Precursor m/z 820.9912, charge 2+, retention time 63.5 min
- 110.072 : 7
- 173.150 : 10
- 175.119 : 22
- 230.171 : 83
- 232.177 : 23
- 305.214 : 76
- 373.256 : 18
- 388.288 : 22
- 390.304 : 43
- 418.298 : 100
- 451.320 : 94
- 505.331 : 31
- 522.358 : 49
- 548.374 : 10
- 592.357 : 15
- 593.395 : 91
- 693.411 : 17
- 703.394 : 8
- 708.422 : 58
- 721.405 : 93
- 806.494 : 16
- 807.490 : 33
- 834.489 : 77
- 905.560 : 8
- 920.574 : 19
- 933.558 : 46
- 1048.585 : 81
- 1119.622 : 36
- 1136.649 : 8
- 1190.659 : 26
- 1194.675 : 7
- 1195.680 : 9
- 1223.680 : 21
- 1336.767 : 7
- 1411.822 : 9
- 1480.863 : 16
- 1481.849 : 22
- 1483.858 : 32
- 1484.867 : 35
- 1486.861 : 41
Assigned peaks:
451.320: y1 +K[+304.2071]
522.358: y2 +A
593.395: y3 +A
708.422: y4 +D
807.490: y5 +V
920.574: y6 +L
1136.649: y8 +SE
1223.680: y9 +S
418.298: b1 +[+304.2071]-L
505.331: b2 +S
592.357: b3 +S
721.405: b4 +E
834.489: b5 +L
933.558: b6 +V
1048.585: b7 +D
1119.622: b8 +A
1190.659: b9 +A
703.394: b4-H2O
390.304: a1
693.411: a4
806.494: a5
905.560: a6
305.214: intact tag
Match: [+304.2071]-LSSELVDAAK[+304.2071]
Confidence: almost certain, 99%
Not ruled out: n/a
Elemental formula: C60[13C]14H127N13[15N]4O23
Calculated mass: 1639.9642 Da
Precursor error: +2.2 ppm

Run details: Taxon: Arabidopsis thaliana. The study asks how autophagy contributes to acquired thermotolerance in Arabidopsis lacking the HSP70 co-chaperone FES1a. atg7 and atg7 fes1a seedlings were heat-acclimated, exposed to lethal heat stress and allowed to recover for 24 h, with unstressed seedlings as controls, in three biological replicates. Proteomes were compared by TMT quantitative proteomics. Sample details: material: seedlings; medium: MS solid medium. Enzyme used for proteolysis: trypsin. Which instrument and fragmentation? Q Exactive HF and HCD.